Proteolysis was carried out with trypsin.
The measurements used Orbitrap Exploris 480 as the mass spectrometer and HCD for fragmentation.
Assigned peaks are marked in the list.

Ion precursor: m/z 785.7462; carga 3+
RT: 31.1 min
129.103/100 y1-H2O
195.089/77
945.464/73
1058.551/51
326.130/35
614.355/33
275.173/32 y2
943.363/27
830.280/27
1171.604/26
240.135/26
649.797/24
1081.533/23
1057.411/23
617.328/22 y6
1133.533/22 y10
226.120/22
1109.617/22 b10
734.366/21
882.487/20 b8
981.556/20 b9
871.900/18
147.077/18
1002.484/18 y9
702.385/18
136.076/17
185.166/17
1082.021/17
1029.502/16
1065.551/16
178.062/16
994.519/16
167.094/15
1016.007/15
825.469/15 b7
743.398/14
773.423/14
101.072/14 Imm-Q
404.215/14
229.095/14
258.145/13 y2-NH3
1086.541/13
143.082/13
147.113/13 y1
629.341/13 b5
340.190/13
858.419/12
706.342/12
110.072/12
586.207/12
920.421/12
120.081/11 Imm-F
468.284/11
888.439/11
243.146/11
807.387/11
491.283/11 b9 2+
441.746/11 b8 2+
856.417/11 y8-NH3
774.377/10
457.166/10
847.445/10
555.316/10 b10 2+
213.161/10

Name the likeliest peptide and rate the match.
{"LRPDFPVGVQIMEQQGGEVQK": "confident"}
Probable co-eluting peptide: GHMMEEDINKILSDEPIEKQ (3+), giving 147.077: y1 | 195.089: b2 | 326.130: b3 | 404.215: y3 | 614.355: y5 | 743.398: y6 | 830.280: b7 | 858.419: y7 | 943.363: b8 | 945.464: y8 | 1057.411: b9